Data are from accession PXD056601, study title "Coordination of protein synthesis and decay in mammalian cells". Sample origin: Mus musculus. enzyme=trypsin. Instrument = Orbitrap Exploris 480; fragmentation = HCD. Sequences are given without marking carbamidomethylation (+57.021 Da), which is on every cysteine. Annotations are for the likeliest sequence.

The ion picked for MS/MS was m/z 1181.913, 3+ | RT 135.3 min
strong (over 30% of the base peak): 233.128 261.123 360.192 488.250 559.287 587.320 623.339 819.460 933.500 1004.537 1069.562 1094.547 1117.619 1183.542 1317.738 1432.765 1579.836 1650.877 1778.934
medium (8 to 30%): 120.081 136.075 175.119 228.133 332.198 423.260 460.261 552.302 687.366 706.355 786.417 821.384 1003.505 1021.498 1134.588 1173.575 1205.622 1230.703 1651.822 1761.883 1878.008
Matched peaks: no assignments
Rank 1: no peptide assigned